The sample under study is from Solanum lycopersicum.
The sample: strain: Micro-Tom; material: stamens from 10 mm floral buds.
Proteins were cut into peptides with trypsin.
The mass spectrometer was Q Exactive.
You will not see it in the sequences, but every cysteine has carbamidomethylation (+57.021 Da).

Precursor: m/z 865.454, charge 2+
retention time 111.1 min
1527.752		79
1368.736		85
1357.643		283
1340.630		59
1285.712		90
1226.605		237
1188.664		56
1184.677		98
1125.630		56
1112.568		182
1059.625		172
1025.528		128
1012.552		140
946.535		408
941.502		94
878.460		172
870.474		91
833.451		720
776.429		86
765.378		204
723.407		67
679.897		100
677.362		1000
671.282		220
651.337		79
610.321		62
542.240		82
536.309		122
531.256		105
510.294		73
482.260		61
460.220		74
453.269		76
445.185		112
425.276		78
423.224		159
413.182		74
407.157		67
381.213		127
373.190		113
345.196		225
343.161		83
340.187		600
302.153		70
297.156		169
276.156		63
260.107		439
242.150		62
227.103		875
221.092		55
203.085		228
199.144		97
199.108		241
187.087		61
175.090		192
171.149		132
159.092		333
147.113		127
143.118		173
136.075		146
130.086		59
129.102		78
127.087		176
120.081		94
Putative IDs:
1) (-17.03)-QFWPELIGVPAQYAK (confidence 0.99)
Modifications: cyclisation to pyroglutamate on the N-terminus | Formula: C85H120N18O21 | Source protein: Wound-induced proteinase inhibitor 1 (LOC101247557, A0A3Q7I868) | Protein's organism: Solanum lycopersicum | Observed mass: 1728.893 Da | Stretches of unproven order: Q1-W3, P10-Q12, Y13-A14
Fragment assignments:
120.081 imm. F
129.102 y1-18
130.086 y1-17
136.075 imm. Y
147.113 y1
159.092 imm. W
297.156 PAQ internal
340.187 PEL internal
381.213 y3
413.182 WPE internal
445.185 b3
453.269 PELI internal
460.220 PAQY internal
510.294 PELIG internal
531.256 PAQYA internal
542.240 b4
671.282 b5
677.362 y6
776.429 y7
833.451 y8
946.535 y9
1059.625 y10
1188.664 y11
1285.712 y12
Likely interfering peptide: AMGIMNSFINDIFEK/2 at m/z 865.42, with b2 203.085, b3 260.107, y2 276.156, b4 373.190, y3 423.224, y4 536.309, y5 651.337, y6 765.378, y7 878.460, y8 1025.528, y9 1112.568, y10 1226.605, y11 1357.643, y13 1527.752